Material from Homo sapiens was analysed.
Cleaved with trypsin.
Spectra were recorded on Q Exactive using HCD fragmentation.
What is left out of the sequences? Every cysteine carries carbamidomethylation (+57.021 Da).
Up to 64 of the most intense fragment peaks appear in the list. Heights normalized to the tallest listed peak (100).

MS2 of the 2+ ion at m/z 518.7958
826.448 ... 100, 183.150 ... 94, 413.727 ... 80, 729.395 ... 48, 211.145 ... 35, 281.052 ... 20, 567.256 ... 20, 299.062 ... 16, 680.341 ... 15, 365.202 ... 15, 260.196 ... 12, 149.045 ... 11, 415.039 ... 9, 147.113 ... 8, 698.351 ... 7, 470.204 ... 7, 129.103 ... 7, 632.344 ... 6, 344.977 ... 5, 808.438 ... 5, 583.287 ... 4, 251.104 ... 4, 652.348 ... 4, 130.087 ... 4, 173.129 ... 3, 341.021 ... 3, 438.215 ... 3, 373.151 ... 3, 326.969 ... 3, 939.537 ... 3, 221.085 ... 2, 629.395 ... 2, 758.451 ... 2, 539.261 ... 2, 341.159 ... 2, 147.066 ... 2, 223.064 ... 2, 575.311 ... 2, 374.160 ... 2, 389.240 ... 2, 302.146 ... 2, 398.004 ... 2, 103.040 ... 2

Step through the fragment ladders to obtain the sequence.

The 2+ precursor ion, m/z 518.7958, has neutral mass 1035.577 Da.

y series, C-terminal residue first, counted from water plus a proton (19.018):
y1 147.113: +128.095 = K
y2 260.196: +113.083 = L/I
y3 389.240: +129.044 = E
y5 632.344: +243.104 = a gap that may be D + K, or D + Q, or E + N, or G + W (this step gives no order)
y6 729.395: +97.051 = P
y7 826.448: +97.053 = P
y8 939.537: +113.089 = L/I
Delta mass, final y ion to intact peptide (MH+): 97.05 = P

Combined: PLPP<243.104>ELK. These steps give only the mass of each gap. Any L could be I.

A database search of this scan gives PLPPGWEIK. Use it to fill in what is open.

Gap 243.104 -> GW (243.101)
Whole peptide: calculated 1035.575 Da, measured 1035.577.

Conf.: 0.99
Marked peaks: 129.10 [y1-H2O], 130.09 [y1-NH3], 147.11 [y1], 183.15 [a2], 211.15 [b2], 260.20 [y2], 341.16 [internal-PGW], 365.20 [y6++], 373.15 [internal-GWE], 389.24 [y3], 413.73 [y7++], 438.22 [internal-PPGW], 470.20 [internal-PGWE], 567.26 [internal-PPGWE], 583.29 [internal-PGWEI], 632.34 [y5], 680.34 [internal-PPGWEI], 729.40 [y6], 808.44 [y7-H2O], 826.45 [y7], 939.54 [y8]